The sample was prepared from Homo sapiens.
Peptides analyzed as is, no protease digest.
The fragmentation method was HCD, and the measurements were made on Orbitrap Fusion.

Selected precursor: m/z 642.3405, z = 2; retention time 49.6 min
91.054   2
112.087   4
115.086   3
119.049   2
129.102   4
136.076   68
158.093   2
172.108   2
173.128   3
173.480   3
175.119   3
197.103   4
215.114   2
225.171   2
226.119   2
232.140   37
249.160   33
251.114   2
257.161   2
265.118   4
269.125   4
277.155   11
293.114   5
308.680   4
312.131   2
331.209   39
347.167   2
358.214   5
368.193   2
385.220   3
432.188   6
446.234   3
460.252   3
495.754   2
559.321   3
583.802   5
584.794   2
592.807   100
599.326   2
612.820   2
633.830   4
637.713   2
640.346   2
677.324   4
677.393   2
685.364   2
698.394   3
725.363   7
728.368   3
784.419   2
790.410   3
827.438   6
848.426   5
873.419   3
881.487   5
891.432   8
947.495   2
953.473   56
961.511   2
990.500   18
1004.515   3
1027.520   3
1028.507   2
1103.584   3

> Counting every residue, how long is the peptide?
Number of residues: 10.

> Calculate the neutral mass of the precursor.
Subtract 1.00728 from the m/z and multiply the result by 2: 1282.666 Da.

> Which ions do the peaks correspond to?
331.21 → y3
446.23 → y4
559.32 → y5
358.21 → y6++
277.16 → b2
725.36 → b5
953.47 → b7
583.80 → b9++
257.16 → y2-NH3
698.39 → y6-NH3
827.44 → y7-NH3
990.50 → y8-NH3
495.75 → y8-NH3++
1103.58 → y9-NH3
249.16 → a2
633.83 → p-NH3++
265.12 → int(YE-CO)
293.11 → int(YE)
385.22 → int(RID)
112.09 → R-NH3 immonium
136.08 → Y immonium

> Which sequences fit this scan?
YLYERIDGRV
Certainty: 99%

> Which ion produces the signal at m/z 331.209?
The annotation at m/z 331.209 is y3, which stands for the last 3 residues (GRV), charge 1+.

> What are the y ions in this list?
y3, y4, y5 and y6.